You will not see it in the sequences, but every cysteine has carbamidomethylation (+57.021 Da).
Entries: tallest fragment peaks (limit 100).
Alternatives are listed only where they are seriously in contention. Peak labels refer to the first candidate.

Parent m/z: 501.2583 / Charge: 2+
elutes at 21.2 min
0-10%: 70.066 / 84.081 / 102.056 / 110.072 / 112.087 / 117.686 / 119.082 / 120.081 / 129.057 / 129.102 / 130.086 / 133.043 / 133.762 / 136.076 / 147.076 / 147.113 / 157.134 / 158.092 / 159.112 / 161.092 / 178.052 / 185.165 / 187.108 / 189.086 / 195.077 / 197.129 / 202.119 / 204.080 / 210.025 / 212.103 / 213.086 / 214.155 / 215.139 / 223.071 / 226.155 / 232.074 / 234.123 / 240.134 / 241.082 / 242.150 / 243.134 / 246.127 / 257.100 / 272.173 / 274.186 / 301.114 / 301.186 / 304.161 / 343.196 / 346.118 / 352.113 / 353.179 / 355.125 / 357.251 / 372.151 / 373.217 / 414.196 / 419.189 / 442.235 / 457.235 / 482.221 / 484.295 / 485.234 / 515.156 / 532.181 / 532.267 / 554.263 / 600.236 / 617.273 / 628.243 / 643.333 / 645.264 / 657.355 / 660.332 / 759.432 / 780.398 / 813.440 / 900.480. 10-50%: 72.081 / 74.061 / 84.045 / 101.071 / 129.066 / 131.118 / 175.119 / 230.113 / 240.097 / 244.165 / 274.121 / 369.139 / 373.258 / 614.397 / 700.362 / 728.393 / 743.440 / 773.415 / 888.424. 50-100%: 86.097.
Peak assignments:
70.066	Imm-P
84.081	Imm-K-NH3
86.097	Imm-L/I
129.102	y1-H2O
130.086	y1-NH3
133.043	Imm-C(cam)
147.113	y1
226.155	y2-H2O
244.165	y2
246.127	a2
274.121	b2
301.114	internal-AND
346.118	internal-CAN
357.251	y3
372.151	internal-ANDA
414.196	internal-NDAI
617.273	a6
628.243	b6-NH3
645.264	b6
657.355	y6
728.393	y7
888.424	y8
Rank 1: ICANDAIPK, very strong
Precursor mass error: +0.9 ppm

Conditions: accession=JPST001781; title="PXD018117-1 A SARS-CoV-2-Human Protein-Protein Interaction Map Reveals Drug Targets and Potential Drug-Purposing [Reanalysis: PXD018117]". Affinity-purification mass spectrometry was used to map physical interactions between 26 SARS-CoV-2 proteins, used as baits, and human host proteins in cultured human cells, to find druggable host factors. Protease: trypsin. Instrument: Q Exactive Plus.